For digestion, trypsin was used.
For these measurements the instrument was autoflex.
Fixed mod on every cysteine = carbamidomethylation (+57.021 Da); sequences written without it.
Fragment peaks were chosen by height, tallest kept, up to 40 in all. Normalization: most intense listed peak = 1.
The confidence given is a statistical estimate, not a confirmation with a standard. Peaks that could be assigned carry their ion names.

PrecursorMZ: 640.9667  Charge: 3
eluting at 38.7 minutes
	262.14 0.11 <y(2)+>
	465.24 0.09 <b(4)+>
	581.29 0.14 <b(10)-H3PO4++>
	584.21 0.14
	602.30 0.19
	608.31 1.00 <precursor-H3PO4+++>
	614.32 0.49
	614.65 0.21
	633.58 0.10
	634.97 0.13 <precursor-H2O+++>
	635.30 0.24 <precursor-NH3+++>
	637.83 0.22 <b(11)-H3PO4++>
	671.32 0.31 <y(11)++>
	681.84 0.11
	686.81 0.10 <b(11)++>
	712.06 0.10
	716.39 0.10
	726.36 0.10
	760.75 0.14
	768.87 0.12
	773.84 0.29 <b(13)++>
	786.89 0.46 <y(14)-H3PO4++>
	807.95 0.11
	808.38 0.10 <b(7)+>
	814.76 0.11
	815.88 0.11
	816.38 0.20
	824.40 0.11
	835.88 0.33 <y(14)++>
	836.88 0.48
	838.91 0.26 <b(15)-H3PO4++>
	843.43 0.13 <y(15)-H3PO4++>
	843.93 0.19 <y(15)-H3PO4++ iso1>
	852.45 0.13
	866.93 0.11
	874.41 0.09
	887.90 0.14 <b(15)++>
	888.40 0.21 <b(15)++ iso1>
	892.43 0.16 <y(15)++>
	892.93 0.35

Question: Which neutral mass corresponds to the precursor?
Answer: 1919.878 Da. Working: subtract the proton mass 1.00728 from the m/z, then multiply by 3.

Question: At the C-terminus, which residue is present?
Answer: Lysine, i.e. K.

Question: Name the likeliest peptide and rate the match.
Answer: HLDVDLDRQS(ph)LSSIDK - 0.95

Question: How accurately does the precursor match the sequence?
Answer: -10.8 ppm, based on a calculated m/z of 640.9736.

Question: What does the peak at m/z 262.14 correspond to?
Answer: The annotation at m/z 262.14 is y(2)+, which stands for the last 2 residues (DK), charge 1+.